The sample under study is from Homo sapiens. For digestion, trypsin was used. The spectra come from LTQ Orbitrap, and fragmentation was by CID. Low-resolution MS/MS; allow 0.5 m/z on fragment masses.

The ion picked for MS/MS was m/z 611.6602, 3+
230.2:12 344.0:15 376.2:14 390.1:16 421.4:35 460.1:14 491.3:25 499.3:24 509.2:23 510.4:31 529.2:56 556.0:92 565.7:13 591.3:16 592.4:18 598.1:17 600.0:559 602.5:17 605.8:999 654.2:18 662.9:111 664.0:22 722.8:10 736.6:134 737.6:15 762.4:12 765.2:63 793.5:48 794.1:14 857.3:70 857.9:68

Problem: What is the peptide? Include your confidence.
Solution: [+229.1629]-NERPDGVLLTFGGQT
Match probability: 99%

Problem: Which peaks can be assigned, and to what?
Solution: {"509.2": "y5+", "421.4": "b5++", "499.3": "b7++", "556.0": "b8++", "662.9": "b10++", "765.2": "b12++", "793.5": "b13++", "857.3": "b14++", "736.6": "b11++ or y14-H2O++", "605.8": "precursor-H2O+++"}

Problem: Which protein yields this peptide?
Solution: Multifunctional protein CAD (CAD, P27708), residues 466 to 480.

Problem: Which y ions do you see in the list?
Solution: y5.

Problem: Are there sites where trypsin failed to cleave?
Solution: No missed sites.

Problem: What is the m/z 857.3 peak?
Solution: The identity of the m/z 857.3 peak is b14++: the first 14 residues (NERPDGVLLTFGGQ), charge 2+.